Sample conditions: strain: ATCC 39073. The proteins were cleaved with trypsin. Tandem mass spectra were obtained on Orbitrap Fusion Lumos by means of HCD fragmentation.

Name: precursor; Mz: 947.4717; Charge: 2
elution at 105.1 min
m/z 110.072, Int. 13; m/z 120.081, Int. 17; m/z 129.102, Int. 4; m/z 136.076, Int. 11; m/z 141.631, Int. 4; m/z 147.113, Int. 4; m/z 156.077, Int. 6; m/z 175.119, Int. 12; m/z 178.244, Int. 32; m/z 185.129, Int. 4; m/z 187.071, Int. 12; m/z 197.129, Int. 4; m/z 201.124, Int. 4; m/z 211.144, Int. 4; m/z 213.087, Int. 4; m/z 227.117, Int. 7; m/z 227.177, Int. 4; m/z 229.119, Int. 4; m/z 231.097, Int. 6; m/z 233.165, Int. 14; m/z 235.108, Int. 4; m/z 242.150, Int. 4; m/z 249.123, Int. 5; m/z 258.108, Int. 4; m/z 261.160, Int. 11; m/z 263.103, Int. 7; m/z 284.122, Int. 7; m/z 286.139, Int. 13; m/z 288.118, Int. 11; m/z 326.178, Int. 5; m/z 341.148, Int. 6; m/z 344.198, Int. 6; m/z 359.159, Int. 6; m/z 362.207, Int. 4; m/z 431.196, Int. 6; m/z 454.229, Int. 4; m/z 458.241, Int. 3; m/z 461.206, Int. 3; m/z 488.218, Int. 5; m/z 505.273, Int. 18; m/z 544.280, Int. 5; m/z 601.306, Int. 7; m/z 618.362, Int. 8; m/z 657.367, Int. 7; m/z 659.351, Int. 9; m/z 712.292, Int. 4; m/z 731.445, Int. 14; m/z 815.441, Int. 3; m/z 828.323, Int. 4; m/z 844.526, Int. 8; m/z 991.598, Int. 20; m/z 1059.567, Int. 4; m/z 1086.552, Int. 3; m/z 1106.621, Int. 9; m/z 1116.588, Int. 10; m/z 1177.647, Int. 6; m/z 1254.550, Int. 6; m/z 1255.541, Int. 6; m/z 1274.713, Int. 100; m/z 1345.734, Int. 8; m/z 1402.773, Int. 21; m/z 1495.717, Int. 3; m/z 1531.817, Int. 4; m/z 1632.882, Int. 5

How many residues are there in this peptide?
It contains 18 residues.

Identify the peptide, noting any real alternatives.
GEVLSYEGPFGVGYLVAH
How sure: firm, 99%

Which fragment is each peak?
y1 156.077; y2 227.117; y3 326.178; y6 659.351; y8 815.441; y10 1059.567; y11 1116.588; y14 1495.717; b2 187.071; b3 286.139; immonium H 110.072; immonium F 120.081; immonium Y 136.076

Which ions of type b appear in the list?
b2 and b3.